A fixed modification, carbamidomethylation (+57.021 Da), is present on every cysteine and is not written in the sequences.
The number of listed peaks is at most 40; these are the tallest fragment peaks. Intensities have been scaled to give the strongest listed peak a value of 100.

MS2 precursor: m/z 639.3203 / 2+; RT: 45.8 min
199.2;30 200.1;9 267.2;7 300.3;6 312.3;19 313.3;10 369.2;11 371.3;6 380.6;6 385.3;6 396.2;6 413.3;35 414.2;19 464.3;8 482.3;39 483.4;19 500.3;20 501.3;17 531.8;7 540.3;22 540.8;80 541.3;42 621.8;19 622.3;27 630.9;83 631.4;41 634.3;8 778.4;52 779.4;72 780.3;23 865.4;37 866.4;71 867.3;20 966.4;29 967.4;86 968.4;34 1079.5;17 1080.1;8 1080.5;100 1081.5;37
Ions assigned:
778.4: y7
865.4: y8
966.4: y9
1079.5: y10
540.3: y10²⁺
199.2: b2
312.3: b3
413.3: b4
500.3: b5
380.6: y7-H2O²⁺
396.2: b4-NH3
482.3: b5-H2O
385.3: a4
Shortlist:
1) VVLTSPNSDMSK | 90%
Modified residues: none
Calculated mass: 1276.6333 Da
Precursor error: -5.7 ppm
Cleavages seen: 4 of 11
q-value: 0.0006
Protein match: Enoyl reductase (ER) domain-containing protein (AB1Y20_017177, A0AB34ICU7)
Species: Prymnesium parvum
Observed mass: 1276.626 Da
Stretches of unproven order: P6-K12

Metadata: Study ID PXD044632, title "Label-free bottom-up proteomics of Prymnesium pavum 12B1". Biological source: Prymnesium parvum. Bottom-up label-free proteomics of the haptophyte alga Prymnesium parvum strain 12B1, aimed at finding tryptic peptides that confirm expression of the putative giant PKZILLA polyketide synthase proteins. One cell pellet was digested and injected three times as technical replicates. Recorded for this sample: strain: 12B1; material: lyophilized cell pellet; extract: tryptic peptides (urea/SDS lysate). Cleaved with trypsin. Peptides were fragmented with CID and the spectra were recorded on Orbitrap Fusion. Fragments were measured at unit resolution, so match them within 0.5 m/z.